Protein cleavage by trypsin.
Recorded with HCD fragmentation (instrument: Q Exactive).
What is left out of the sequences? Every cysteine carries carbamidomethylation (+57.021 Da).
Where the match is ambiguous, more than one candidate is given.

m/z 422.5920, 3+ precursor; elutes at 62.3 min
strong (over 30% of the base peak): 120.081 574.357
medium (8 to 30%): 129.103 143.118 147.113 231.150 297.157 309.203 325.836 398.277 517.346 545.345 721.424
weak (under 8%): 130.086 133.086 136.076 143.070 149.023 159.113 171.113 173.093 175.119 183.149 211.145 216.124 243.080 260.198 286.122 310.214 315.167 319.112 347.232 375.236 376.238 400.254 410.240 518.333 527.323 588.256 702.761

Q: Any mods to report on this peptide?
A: No, none.

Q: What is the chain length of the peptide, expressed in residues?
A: Length: 12 residues.

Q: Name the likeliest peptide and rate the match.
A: KVAVFFGGLSIK (99%)

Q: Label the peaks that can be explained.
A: imm(F) = 120.081; y1-H2O = 129.103; y1-NH3 = 130.086; int. VA-CO = 143.118; y1 = 147.113; int. VA = 171.113; b2-NH3 = 211.145; y2 = 260.198; int. GGLS = 315.167; y3 = 347.232; b4 = 398.277; b5 = 545.345; y6 = 574.357; y7 = 721.424

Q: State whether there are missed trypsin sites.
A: The missed-cleavage count is 1, with no cut after K1.

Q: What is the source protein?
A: Spliceosome RNA helicase DDX39B (DDX39B, Q13838), residues 144 to 155.

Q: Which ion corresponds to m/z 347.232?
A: For m/z 347.232, the assignment is y3: the last 3 residues (SIK), charge 1+.

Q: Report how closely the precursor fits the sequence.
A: We calculate m/z 422.5921, so the error is -0.1 ppm.